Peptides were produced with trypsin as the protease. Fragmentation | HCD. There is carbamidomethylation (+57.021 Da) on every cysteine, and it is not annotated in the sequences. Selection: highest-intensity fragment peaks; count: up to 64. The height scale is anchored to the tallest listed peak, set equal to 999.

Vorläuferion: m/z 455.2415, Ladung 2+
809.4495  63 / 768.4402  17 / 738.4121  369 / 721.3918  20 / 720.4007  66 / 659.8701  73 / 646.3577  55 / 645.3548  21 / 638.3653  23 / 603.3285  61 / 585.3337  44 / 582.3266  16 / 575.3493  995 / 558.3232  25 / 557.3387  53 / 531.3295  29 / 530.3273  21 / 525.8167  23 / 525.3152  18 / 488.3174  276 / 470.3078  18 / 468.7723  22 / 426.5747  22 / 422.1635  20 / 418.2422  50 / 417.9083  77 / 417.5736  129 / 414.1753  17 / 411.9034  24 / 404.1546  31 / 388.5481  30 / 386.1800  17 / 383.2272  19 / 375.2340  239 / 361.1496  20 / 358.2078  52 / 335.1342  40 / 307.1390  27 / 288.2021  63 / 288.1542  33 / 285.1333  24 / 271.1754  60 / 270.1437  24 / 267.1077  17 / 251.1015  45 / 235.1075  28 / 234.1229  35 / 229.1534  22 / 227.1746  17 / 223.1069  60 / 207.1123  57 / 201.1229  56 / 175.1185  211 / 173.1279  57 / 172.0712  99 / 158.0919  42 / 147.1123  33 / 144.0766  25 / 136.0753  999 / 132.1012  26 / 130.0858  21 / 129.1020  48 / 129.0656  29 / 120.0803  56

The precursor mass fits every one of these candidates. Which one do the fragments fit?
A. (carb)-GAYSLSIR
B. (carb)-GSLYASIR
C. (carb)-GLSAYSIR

A, which is (carb)-GAYSLSIR. Compare the matched b and y ions: 10 for A, 4 for B and 4 for C.

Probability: 99%
Fragment annotation:
mz,ion
136.0753,immonium Y
575.3493,y5
738.4121,y6
488.3174,y4
375.2340,y3
175.1185,y1
172.0712,b2
720.4007,y6-H2O
809.4495,y7
288.2021,y2
271.1754,y2-NH3
223.1069,int. YS-CO
173.1279,int. SL-CO
207.1123,int. AY-CO
201.1229,int. SL
557.3387,y5-H2O
358.2078,y3-NH3
251.1015,int. YS
158.0919,y1-NH3
335.1342,b3
288.1542,int. SLS
404.1546,b4-H2O
235.1075,int. AY
307.1390,a3
558.3232,y5-NH3
144.0766,a2
270.1437,int. SLS-H2O
721.3918,y6-NH3
422.1635,b4
470.3078,y4-H2O